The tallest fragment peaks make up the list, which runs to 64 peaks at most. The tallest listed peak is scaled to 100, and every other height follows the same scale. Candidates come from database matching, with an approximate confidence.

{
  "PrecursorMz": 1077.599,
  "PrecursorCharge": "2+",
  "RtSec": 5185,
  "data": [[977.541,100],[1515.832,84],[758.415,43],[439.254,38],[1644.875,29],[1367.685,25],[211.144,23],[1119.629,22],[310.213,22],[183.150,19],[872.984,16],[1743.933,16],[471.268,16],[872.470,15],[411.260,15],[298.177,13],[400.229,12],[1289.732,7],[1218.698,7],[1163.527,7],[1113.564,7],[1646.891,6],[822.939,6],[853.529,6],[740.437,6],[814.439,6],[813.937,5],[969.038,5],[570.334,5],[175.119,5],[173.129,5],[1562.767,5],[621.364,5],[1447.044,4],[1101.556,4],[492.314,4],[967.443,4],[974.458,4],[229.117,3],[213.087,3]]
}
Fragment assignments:
175.119  y1 +R
400.229  y3 +PQ
471.268  y4 +A
570.334  y5 +V
740.437  y7 +GL
853.529  y8 +I
1119.629  y10 +HE
1218.698  y11 +V
1289.732  y12 +A
1515.832  y14 +PE
758.415  y14^2+
1644.875  y15 +E
822.939  y15^2+
1743.933  y16 +V
872.470  y16^2+
977.541  y18^2+ +PI
298.177  b3 +SIP
411.260  b4 +I
813.937  y15-18^2+
814.439  y15-17^2+
969.038  y18-17^2+
492.314  b5-18
621.364  b6-18
173.129  a2
183.150  int. IP-28
211.144  int. IP
229.117  int. VE
310.213  int. PIV
439.254  int. PIVE
Best match: SIPIVEPEAVHEIGLVAPQR (0.99)
Calculated monoisotopic mass: 2153.1845 Da
Bonds covered: 14 of 19
Protein match: LysR family transcriptional regulator (EHO51_01440, A0A3G8MB57)
Measured neutral mass: 2153.183 Da

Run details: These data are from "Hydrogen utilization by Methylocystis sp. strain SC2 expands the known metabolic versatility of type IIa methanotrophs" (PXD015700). The sample was taken from Methylocystis hydrogenophila. The sample: strain: SC2; material: cells. Cleaved with trypsin. What were the spectra measured on? Q Exactive.